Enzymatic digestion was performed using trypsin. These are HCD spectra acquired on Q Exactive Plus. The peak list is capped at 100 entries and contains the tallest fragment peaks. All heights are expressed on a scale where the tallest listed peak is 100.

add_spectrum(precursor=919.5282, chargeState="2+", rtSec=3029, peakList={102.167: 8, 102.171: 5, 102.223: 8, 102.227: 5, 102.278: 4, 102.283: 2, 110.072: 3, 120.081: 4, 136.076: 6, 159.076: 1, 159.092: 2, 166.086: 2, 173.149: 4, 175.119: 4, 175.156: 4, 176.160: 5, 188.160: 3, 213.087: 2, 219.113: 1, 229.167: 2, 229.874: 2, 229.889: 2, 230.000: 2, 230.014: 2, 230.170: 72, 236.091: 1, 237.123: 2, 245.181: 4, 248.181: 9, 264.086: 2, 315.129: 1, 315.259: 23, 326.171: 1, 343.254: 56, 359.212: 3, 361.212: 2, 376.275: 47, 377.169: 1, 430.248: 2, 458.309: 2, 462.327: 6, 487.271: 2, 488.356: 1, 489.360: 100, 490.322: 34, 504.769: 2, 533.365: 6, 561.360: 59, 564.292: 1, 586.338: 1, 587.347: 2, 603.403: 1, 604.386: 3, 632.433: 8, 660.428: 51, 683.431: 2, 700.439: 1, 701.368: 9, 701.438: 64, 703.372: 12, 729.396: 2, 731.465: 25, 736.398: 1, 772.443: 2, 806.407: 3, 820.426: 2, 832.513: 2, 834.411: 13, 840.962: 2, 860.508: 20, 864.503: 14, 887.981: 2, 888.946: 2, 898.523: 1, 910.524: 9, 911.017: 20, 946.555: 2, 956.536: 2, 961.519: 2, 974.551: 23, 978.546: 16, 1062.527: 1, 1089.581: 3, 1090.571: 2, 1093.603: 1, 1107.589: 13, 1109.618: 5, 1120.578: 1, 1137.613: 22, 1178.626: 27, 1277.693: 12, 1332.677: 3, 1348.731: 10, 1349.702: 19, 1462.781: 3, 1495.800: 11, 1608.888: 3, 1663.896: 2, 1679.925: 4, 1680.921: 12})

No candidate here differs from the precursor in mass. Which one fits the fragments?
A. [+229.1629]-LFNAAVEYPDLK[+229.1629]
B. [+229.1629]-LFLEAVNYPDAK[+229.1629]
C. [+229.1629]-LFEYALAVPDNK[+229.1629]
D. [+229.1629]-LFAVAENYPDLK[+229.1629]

D fits best. Matched b and y ions by option: 13 for A, 7 for B, 6 for C and 21 for D.

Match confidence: 0.99
Peak labels: 120.081 (immonium F) | 136.076 (immonium Y) | 213.087 (int. PD) | 219.113 (int. FA) | 230.170 (intact tag) | 315.129 (int. AEN) | 315.259 (a1) | 326.171 (int. PDL) | 343.254 (b1) | 376.275 (y1) | 462.327 (a2) | 489.360 (y2) | 490.322 (b2) | 533.365 (a3) | 561.360 (b3) | 604.386 (y3) | 632.433 (a4) | 660.428 (b4) | 683.431 (y4-H2O) | 701.438 (y4) | 731.465 (b5) | 832.513 (a6) | 860.508 (b6) | 864.503 (y5) | 910.524 (precursor-H2O++) | 911.017 (precursor-NH3++) | 946.555 (a7) | 956.536 (b7-H2O) | 961.519 (y6-NH3) | 974.551 (b7) | 978.546 (y6) | 1089.581 (y7-H2O) | 1090.571 (y7-NH3) | 1107.589 (y7) | 1109.618 (a8) | 1120.578 (b8-NH3) | 1137.613 (b8) | 1178.626 (y8) | 1277.693 (y9) | 1332.677 (b10-NH3) | 1348.731 (y10) | 1349.702 (b10) | 1462.781 (b11) | 1495.800 (y11)